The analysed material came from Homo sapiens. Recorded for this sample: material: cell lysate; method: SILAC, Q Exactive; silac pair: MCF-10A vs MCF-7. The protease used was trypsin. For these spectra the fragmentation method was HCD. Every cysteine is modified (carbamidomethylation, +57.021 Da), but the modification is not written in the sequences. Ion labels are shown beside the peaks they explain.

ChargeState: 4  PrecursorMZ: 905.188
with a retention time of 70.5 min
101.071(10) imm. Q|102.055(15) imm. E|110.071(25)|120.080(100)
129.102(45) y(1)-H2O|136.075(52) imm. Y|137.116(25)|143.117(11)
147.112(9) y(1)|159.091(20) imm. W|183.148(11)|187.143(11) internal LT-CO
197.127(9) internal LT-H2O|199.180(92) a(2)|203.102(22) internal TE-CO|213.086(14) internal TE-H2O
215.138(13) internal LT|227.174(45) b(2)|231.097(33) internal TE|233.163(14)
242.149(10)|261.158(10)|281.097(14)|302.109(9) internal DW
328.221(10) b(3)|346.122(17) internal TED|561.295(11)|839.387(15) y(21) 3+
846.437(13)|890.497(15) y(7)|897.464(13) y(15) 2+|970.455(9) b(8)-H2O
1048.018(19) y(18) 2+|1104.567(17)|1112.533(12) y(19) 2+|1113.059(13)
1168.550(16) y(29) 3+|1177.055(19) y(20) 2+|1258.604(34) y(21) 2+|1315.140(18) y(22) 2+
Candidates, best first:
  LLTETEDWLYEEGEDQAKQAYVDKLEELMK isolated at M+1 0.90
Mods: none
Molecular formula: C160H246N36O57S
Monoisotopic mass: 3615.7178 Da
Intensity explained: 69%
Backbone bonds with an ion: 11 of 29
Source protein: Heat shock protein 105 kDa (HSPH1, Q92598)
Protein positions: 668-697
Order not shown by the fragments: E4-W8, G13-D15, Q16-D23, K24-M29